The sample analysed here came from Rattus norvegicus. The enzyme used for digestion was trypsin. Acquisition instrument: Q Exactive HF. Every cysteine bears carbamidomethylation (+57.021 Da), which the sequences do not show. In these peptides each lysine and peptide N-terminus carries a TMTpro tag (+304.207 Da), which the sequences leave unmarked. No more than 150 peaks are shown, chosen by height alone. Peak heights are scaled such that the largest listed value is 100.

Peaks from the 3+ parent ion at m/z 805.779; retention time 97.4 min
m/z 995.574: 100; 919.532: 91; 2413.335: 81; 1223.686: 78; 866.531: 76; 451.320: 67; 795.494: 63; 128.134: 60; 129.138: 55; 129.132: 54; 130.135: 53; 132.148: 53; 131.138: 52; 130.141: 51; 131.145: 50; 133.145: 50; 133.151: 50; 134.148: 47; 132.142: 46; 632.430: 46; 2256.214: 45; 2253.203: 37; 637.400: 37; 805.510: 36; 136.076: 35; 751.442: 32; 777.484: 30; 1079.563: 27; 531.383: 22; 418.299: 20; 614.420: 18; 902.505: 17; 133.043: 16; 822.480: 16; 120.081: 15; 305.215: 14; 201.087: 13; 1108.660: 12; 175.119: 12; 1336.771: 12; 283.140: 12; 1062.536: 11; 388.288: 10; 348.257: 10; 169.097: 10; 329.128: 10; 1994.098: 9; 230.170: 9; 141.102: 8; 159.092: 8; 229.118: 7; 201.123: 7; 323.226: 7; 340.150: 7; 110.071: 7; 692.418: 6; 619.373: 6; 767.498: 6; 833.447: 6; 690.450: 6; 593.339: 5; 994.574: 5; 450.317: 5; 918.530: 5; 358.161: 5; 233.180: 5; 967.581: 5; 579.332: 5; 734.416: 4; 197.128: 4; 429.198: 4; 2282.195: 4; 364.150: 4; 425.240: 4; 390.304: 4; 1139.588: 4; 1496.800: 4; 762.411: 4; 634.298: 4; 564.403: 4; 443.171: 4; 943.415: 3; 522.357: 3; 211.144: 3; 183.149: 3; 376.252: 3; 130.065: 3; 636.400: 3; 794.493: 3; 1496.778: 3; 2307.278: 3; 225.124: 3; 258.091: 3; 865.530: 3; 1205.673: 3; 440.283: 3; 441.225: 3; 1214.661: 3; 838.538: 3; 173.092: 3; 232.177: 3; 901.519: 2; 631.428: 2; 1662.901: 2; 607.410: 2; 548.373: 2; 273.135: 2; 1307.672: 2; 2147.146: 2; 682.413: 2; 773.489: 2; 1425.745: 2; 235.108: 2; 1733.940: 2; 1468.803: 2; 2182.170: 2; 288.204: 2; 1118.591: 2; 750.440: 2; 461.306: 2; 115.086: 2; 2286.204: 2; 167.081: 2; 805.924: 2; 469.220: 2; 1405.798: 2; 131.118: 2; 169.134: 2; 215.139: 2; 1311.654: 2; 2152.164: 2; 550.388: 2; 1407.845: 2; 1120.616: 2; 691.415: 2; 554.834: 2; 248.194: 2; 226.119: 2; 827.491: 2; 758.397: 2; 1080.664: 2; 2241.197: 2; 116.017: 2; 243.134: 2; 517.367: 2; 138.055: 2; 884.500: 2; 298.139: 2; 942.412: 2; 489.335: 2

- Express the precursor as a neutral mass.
  Take the m/z, subtract 1.00728, multiply what remains by 3, and you get 2414.315 Da.

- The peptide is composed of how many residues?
  Peptide length = 15 residues.

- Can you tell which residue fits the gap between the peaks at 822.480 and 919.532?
  Gap 97.052: proline (P), residue mass 97.053.

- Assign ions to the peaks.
  reporter = 128.134, reporter = 129.132, reporter = 129.138, reporter = 130.135, reporter = 130.141, reporter = 131.138, reporter = 131.145, reporter = 132.142, reporter = 132.148, Imm-C(cam) = 133.043, reporter = 133.145, reporter = 133.151, reporter = 134.148, Imm-Y = 136.076, internal PA-CO = 141.102, Imm-W = 159.092, internal PA = 169.097, internal AE-CO = 173.092, internal LT-H2O = 197.128, internal AE = 201.087, internal ID-CO = 201.123, internal LT = 215.139, internal EI-H2O = 225.124, internal ID = 229.118, internal YA = 235.108, internal EI = 243.134, internal CP = 258.091, internal PAN = 283.140, tag ion = 305.215, internal CPA = 329.128, internal EID-H2O = 340.150, internal EID = 358.161, internal YAE = 364.150, a1 = 390.304, b1 = 418.299, internal AEID = 429.198, internal CPAN = 443.171, y1 = 451.320, internal PANW = 469.220, b2 = 531.383, b3-H2O = 614.420, b3 = 632.430, y2 = 637.400, y3-NH3 = 734.416, y3 = 751.442, a4 = 767.498, b4-H2O = 777.484, b4 = 795.494, y4 = 822.480, a5 = 838.538, b5 = 866.531, y5-NH3 = 902.505, y5 = 919.532, a6 = 967.581, b6 = 995.574, y6-NH3 = 1062.536, y6 = 1079.563, a7 = 1080.664, b7 = 1108.660, b8-H2O = 1205.673, b8 = 1223.686, y8 = 1307.672, b9 = 1336.771, a10 = 1468.803, b10 = 1496.800

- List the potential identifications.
  LLTYAEIDICPANWK
Est. probability: 0.99

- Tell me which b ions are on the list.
  b1, b2, b3, b4, b5, b6, b7, b8, b9 and b10.